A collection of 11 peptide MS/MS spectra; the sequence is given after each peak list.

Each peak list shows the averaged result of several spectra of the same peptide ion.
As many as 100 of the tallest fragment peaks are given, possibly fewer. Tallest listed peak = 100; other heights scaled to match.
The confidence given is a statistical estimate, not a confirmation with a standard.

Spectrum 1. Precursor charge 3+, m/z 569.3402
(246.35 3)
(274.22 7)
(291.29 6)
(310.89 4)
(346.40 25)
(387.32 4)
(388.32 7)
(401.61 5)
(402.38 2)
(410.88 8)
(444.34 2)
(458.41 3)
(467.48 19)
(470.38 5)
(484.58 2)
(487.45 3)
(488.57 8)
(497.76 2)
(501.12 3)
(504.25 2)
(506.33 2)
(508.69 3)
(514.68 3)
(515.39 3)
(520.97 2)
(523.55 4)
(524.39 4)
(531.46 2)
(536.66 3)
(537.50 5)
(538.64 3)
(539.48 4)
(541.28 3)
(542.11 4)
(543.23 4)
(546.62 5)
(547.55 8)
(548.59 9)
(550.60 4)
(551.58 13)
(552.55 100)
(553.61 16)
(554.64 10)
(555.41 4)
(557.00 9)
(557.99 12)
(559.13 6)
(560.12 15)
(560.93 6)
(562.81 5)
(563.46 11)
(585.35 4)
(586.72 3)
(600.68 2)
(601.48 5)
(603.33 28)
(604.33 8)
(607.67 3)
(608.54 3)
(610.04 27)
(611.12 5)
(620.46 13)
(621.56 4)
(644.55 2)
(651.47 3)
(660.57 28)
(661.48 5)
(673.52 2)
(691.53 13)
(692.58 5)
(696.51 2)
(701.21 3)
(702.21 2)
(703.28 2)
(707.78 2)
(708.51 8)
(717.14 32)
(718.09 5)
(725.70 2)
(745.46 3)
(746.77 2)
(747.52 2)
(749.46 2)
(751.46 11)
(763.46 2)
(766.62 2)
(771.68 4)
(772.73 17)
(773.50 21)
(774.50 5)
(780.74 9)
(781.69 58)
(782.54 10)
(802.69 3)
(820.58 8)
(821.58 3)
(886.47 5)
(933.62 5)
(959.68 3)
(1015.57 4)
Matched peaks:
y8 2+	552.55
y11 2+	717.14
y10 2+	660.57
b4	603.33
y9 2+	610.04
y4 2+	346.40
b6	773.50
y6 2+	467.48
y4	691.53
y3	620.46
y2	563.46
y5 2+	410.88
y5	820.58
b4 isotope	604.33
y1	291.29
b6 isotope	774.50
y4 isotope	692.58
b7	886.47
y6	933.62
y3 isotope	621.56
b4-H2O	585.35
b8	1015.57
b2	387.32
y5 isotope	821.58
Match: (itraq4)-ELTN(deam)GILEAGK(itraq4)K(itraq4) [confident, 99%]
Intensity explained: 48%
Residues whose order the peaks leave open: G5-I6

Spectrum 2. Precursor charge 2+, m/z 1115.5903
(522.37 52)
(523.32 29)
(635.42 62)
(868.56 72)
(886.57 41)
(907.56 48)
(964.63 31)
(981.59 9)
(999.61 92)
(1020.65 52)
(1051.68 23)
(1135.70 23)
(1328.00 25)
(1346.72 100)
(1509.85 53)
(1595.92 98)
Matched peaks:
y13	1595.92
b4	635.42
b3	522.37
y8	1020.65
y7	907.56
y9	1135.70
b7-NH3	981.59
Match: (itraq4)-FETLSYLPDLTDSELAK(itraq4) [probable, 90%]
Intensity explained: 43%
Source protein: Ribulose bisphosphate carboxylase small subunit 1A, chloroplastic (RBCS-1A, P10795)
Residues whose order the peaks leave open: F1-T3, S5-P8, T11-K17

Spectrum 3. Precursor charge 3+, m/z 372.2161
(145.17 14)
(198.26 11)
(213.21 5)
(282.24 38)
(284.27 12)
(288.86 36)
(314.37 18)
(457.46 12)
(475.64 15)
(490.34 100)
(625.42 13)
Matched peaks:
y4	490.34
b1	282.24
b4	625.42
b2 2+	198.26
Match: (itraq4)-HIETTLTR [probable, 90%]
Intensity explained: 59%
Residues whose order the peaks leave open: E3-T4, T5-R8

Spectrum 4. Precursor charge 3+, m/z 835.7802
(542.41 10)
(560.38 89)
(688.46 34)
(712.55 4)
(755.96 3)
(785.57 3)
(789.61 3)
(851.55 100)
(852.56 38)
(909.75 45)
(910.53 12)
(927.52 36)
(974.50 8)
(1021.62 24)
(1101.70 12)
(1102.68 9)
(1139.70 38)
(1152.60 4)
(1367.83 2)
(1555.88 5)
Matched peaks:
y6	851.55
y4	560.38
b15 2+	909.75
y6 isotope	852.56
b9	1139.70
b7	927.52
y5	688.46
y8	1021.62
y4-H2O	542.41
b13	1555.88
Match: (itraq4)-TEQPLDVLVC(cam)NAAVYQPTAK(itraq4) [probable, 90%]
Intensity explained: 88%
Source protein: Protochlorophyllide reductase C, chloroplastic (PORC, O48741)
Residues whose order the peaks leave open: T1-V7, L8-V9, C10-A12, P17-K20

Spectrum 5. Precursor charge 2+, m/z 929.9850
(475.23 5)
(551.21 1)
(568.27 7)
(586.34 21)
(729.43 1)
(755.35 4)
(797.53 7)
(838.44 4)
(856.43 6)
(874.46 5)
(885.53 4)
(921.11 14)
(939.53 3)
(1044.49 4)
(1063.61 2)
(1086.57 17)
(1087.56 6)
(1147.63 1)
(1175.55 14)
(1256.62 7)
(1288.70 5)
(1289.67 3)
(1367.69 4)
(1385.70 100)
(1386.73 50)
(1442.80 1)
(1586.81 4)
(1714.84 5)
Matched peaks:
y13	1385.70
y13 isotope	1386.73
y10	1086.57
parent-H2O 2+	921.11
b10	1175.55
y5-NH3	568.27
y7	797.53
b11-H2O	1256.62
y10 isotope	1087.56
b7-H2O	856.43
b7	874.46
y12	1288.70
b6-H2O	755.35
b9-H2O	1044.49
y13-H2O	1367.69
y12 isotope	1289.67
a10	1147.63
b13	1442.80
Match: (itraq4)-EAEPTTTTSLVPANQR [probable, 90%]
Intensity explained: 83%
Source protein: Large ribosomal subunit protein uL13c (RPL13, Q9SYL9)
Residues whose order the peaks leave open: E1-E3, T8-S9, V11-A13, N14-R16

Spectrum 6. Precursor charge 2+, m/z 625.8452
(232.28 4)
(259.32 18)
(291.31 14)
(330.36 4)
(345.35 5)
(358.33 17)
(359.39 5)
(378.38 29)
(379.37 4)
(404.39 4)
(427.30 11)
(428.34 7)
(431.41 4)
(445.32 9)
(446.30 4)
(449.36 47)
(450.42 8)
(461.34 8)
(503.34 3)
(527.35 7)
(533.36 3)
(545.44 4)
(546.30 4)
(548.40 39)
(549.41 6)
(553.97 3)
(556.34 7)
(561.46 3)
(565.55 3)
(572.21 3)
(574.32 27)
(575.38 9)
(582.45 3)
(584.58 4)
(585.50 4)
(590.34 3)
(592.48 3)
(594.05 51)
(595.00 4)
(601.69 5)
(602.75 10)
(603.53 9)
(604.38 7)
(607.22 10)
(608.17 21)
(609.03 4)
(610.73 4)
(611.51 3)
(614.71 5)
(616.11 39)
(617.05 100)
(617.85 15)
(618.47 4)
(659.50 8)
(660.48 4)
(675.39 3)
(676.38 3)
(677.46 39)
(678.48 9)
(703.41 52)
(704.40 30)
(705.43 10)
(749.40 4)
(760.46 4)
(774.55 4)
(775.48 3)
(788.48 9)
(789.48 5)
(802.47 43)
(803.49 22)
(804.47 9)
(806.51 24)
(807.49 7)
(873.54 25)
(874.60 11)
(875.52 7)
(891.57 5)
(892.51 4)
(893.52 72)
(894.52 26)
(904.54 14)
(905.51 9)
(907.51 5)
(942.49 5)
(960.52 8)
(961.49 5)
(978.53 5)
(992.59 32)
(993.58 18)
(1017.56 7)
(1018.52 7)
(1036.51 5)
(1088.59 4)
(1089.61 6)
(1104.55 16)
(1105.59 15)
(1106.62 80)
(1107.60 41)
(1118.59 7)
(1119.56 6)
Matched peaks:
parent-H2O 2+	617.05
y7	893.52
b5	703.41
y3	449.36
b6	802.47
y4	548.40
y5	677.46
y8	992.59
b5 isotope	704.40
y2	378.38
b4	574.32
y7 isotope	894.52
b7	873.54
y6	806.51
b6 isotope	803.49
b1	259.32
y8 isotope	993.58
b2	358.33
y1	291.31
b3-H2O	427.30
b7 isotope	874.60
y6-H2O	788.48
b3	445.32
y5 isotope	678.48
b4 isotope	575.38
y5-H2O	659.50
b8	960.52
y3 isotope	450.42
y6 isotope	807.49
b4-H2O	556.34
y4 isotope	549.41
b8-H2O	942.49
b8 isotope	961.49
b2 isotope	359.39
y2 isotope	379.37
y3-H2O	431.41
a5	675.39
Match: (itraq4)-NVSEEVASK(itraq4) [confident, 99%]
Intensity explained: 59%
Source protein: Triosephosphate isomerase, chloroplastic (TIM, Q9SKP6)
Residues whose order the peaks leave open: none

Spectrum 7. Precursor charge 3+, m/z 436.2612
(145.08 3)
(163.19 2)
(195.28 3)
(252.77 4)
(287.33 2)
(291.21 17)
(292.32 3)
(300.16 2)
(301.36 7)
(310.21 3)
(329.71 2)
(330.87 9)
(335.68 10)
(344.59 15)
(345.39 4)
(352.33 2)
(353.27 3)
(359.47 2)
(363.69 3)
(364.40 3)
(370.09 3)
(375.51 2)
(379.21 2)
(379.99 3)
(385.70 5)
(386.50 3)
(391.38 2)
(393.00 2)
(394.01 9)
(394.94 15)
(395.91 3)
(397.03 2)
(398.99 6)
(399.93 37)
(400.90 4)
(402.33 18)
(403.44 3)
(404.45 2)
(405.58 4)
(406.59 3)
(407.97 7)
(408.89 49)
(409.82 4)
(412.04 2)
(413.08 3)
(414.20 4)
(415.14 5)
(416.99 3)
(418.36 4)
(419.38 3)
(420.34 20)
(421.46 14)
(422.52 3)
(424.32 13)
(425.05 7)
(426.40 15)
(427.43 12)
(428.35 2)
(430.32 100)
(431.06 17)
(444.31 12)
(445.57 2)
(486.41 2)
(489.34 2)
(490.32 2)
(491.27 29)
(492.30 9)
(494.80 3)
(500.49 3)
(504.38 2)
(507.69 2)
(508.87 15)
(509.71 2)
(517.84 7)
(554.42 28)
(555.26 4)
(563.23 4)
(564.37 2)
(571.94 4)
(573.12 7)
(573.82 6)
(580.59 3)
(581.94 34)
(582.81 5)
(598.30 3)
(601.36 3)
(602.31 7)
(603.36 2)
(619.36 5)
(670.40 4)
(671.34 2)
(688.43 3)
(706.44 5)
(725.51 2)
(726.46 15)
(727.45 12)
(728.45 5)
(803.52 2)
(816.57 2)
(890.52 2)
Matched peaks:
parent-H2O 3+	430.32
b5 2+	408.89
b5-H2O 2+	399.93
y3	491.27
y2	420.34
y6 2+ or y2-H2O	402.33
y1	291.21
b4 2+ or y5-H2O 2+	344.59
b7 2+	508.87
b6 2+	444.31
b4-H2O 2+	335.68
y3 isotope	492.30
y4	619.36
y5	706.44
b4	688.43
b2	504.38
y6	803.52
Match: (itraq4)-K(itraq4)SPSQAEK(itraq4) [confident, 99%]
Intensity explained: 45%
Source protein: Oxygen-evolving enhancer protein 3-1, chloroplastic (PSBQ1, Q9XFT3)
Residues whose order the peaks leave open: K1-S2

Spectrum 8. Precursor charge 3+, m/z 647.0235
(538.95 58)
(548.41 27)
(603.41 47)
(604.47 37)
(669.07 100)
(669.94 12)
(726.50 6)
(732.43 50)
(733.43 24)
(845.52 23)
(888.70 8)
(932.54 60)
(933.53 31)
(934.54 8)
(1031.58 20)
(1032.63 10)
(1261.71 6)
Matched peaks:
b9 2+	669.07
y8	932.54
b7-H2O 2+	538.95
y6	732.43
y5	603.41
y8 isotope	933.53
y6 isotope	733.43
y7	845.52
y9	1031.58
y9 isotope	1032.63
Match: (itraq4)-K(itraq4)FDNDVSLEIIAMR [probable, 90%]
Intensity explained: 80%
Source protein: ATP-dependent zinc metalloprotease FTSH 2, chloroplastic (FTSH2, O80860)
Residues whose order the peaks leave open: K1-D5, I10-R14

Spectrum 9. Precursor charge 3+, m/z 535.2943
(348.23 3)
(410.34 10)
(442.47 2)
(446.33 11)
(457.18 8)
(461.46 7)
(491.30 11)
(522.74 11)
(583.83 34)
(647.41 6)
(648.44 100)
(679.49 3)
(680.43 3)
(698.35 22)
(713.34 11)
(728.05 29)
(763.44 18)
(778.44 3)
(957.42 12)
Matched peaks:
y4	648.44
b10 2+	583.83
y5	763.44
b6	713.34
y6 2+	446.33
b6-H2O 2+	348.23
Match: (itraq4)-NPGSVNQDPIFK(itraq4) [probable, 90%]
Intensity explained: 58%
Source protein: Chlorophyll a-b binding protein 4, chloroplastic (LHCA4, P27521)
Residues whose order the peaks leave open: N1-N6, P9-I10, F11-K12

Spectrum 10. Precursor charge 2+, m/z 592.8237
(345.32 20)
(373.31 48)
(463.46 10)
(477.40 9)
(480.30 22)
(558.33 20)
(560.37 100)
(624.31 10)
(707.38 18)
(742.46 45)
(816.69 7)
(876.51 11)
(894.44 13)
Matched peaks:
b2	373.31
a2	345.32
b7	894.44
b7-H2O	876.51
y7 2+	463.46
Match: (itraq4)-DIADFTSK(itraq4) [probable, 90%]
Intensity explained: 30%
Residues whose order the peaks leave open: A3-S7

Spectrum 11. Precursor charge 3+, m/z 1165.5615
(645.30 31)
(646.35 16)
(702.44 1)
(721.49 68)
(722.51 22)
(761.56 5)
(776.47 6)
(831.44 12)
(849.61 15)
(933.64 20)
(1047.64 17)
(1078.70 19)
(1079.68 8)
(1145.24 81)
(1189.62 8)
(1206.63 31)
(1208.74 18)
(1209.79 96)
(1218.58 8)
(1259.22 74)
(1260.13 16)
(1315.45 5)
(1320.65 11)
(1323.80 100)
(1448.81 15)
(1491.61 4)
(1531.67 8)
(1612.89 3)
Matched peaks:
b21 2+	1323.80
b19 2+	1209.79
b18 2+	1145.24
b20 2+	1259.22
y5	721.49
b6	645.30
y9	1206.63
y5 isotope	722.51
b15-H2O 2+	933.64
b6 isotope	646.35
y11	1448.81
y6	849.61
b8	831.44
y9-NH3	1189.62
b11	1218.58
b7	702.44
Match: (itraq4)-AEAGGDGEEEEK(itraq4)YETYEIEVEQPYGLK(itraq4) [probable, 90%]
Intensity explained: 83%
Source protein: Protein MET1, chloroplastic (MET1, Q94BS2)
Residues whose order the peaks leave open: A1-D6, K12-Y16, E17-I18, P23-K27

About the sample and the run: The sample under study is from Arabidopsis thaliana. Note that fragmentation was by CID. Fragment masses are of low resolution, good to about 0.5 m/z.